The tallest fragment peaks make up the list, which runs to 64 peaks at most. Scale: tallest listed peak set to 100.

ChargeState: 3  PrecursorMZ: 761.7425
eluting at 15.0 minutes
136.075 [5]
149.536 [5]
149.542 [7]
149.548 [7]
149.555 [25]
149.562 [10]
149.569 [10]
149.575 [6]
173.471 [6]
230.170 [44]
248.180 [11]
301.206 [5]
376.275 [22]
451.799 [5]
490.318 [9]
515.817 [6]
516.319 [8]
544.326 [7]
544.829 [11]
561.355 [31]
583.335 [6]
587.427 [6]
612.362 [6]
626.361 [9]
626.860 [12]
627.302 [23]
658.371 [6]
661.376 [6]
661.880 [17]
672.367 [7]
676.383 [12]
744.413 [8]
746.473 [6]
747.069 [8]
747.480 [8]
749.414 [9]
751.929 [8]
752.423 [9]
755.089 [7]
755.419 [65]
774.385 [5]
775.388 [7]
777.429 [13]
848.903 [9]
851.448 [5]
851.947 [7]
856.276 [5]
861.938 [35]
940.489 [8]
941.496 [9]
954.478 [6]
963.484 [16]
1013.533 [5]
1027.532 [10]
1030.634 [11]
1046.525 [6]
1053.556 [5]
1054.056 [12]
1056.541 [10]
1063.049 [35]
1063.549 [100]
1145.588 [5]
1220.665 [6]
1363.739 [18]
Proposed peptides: not identified
Precursor neutral mass: 2282.206 Da

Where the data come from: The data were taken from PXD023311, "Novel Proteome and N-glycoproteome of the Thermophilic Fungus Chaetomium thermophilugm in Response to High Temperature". The sample is from Thermochaetoides thermophila. Experimental condition: strain: CGMCC 3.17990; material: mycelium; medium: CCM medium; time: 3 days growth; temperature: 30, 50 and 55 °C mixed in one TMT set; fraction: 3. The protease used was trypsin. Precursors were fragmented using HCD; instrument: Q Exactive Plus.